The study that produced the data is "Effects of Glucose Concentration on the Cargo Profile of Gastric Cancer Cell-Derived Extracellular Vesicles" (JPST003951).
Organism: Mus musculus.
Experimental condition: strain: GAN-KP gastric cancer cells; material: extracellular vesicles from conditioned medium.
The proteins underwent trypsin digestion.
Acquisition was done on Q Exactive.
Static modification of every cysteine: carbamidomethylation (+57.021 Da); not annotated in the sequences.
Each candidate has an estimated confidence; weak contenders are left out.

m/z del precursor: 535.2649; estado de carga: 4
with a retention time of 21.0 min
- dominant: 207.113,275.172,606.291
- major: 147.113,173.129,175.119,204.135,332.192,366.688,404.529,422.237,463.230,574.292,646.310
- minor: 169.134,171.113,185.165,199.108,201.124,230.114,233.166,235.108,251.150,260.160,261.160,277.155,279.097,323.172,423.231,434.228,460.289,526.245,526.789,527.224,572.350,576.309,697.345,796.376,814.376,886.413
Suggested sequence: M[Oxidation]LEHLSSLPTQM[Oxidation]DYKGQK
P(correct): 0.90
PTMs: oxidation on M1 and oxidation on M12; Monoisotopic mass: 2137.0184 Da; Precursor error: +5.7 ppm; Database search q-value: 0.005; Source protein: Signal peptidase complex subunit 1 (Spcs1, Q9D958); Order taken from the database: M1-H4, L5-S7, P9-Y14
Ions assigned: 147.113 (y1+), 275.172 (y2+), 332.192 (y3+), 404.529 (y10+++), 460.289 (y4+), 463.230 (b4-CH4SO+), 527.224 (b4+), 574.292 (y10-CH4SO++), 606.291 (y10++), 697.345 (y12-H2O++), 814.376 (b7+)